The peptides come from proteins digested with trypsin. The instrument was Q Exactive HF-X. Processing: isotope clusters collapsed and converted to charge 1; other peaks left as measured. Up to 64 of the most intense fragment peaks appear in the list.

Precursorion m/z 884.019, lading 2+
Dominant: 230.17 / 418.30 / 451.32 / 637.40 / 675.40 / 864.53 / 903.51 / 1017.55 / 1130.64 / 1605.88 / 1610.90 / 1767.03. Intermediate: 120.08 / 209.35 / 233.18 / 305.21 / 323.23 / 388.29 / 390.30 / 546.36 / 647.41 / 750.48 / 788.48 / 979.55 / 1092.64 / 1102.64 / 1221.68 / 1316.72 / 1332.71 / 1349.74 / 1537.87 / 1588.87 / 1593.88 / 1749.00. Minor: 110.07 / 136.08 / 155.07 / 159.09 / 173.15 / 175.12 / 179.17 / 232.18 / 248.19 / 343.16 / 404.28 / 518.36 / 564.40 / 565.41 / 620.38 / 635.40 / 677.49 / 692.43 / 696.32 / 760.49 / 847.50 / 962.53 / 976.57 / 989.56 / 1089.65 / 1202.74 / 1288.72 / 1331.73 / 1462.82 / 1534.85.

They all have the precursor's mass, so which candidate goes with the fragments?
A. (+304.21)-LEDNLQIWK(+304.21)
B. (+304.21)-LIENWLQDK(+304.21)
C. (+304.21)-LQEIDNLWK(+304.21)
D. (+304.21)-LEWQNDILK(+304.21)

Candidate C, (+304.21)-LQEIDNLWK(+304.21).

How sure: 0.99
Interpreted peaks: 1767.03 = parent; 451.32 = y1; 418.30 = b1; 637.40 = y2; 1130.64 = b7; 903.51 = b5; 1017.55 = b6; 675.40 = b3; 864.53 = y4; 305.21 = whole tag; 788.48 = b4; 979.55 = y5; 546.36 = b2; 390.30 = a1; 750.48 = y3; 1316.72 = b8; 1092.64 = y6; 1349.74 = y8; 1102.64 = a7; 1221.68 = y7; 1332.71 = y8-NH3; 647.41 = a3; 1288.72 = a8; 159.09 = imm. W; 760.49 = a4; 989.56 = a6; 518.36 = a2; 847.50 = y4-NH3; 620.38 = y2-NH3; 962.53 = y5-NH3; 343.16 = internal IDN; 1331.73 = y8-H2O